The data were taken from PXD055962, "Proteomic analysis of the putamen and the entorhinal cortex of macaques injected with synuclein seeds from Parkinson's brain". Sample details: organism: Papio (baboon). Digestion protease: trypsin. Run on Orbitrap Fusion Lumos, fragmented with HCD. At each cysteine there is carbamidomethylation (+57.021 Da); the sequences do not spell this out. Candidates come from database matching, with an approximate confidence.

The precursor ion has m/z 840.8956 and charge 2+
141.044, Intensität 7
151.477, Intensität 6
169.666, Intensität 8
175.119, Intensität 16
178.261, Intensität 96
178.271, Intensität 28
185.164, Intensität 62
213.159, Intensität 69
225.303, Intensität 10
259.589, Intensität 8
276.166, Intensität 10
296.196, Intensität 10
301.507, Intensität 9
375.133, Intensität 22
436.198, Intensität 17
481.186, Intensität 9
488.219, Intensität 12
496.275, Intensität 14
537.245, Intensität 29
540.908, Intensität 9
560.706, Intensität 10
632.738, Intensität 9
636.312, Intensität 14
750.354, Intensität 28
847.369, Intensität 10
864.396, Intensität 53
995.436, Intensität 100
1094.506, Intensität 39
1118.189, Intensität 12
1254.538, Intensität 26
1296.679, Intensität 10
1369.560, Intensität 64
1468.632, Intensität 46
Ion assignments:
* 995.44 = y8
* 213.16 = b2
* 1369.56 = y11
* 185.16 = a2
* 864.40 = y7
* 1468.63 = y12
* 1094.51 = y9
* 537.25 = y4
* 750.35 = y6
* 1254.54 = y10
* 375.13 = int VDC
* 436.20 = y3
* 175.12 = y1
* 636.31 = y5
* 276.17 = y2
* 847.37 = y7-NH3
Match: LVVDCVMNNVTCTR
Confidence: 99%
Elemental formula: C67H117N21O23S3 | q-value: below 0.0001 | Stretches of unproven order: L1-V2